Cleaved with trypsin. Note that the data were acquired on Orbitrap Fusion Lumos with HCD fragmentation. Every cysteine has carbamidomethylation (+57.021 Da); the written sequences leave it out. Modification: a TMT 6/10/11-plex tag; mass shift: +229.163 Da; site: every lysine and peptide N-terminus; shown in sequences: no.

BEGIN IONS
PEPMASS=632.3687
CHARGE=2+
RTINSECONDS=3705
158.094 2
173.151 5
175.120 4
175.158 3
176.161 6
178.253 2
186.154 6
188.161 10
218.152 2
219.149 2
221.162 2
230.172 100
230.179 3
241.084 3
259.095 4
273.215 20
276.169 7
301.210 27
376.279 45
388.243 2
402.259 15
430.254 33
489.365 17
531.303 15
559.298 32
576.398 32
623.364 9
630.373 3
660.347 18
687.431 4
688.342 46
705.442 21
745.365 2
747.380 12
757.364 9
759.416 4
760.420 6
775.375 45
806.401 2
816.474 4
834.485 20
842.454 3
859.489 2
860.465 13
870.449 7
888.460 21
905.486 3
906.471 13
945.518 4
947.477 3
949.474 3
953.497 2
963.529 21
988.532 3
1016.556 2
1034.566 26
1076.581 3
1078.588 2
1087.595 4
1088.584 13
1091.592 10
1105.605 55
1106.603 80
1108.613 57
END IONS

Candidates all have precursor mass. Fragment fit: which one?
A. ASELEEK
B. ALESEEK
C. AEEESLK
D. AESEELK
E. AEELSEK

Choice C (AEEESLK).

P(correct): 0.99
Fragment ions: y1 at 376.279 | y2 at 489.365 | y3 at 576.398 | y4 at 705.442 | y5 at 834.485 | y6 at 963.529 | b1 at 301.210 | b2 at 430.254 | b3 at 559.298 | b4 at 688.342 | b5 at 775.375 | b6 at 888.460 | y4-H2O at 687.431 | y5-H2O at 816.474 | y6-H2O at 945.518 | b5-H2O at 757.364 | b6-H2O at 870.449 | a1 at 273.215 | a2 at 402.259 | a3 at 531.303 | a4 at 660.347 | a5 at 747.380 | a6 at 860.465 | precursor-H2O^2 at 623.364 | int EE-H2O at 241.084 | int EE at 259.095 | cleaved tag at 230.172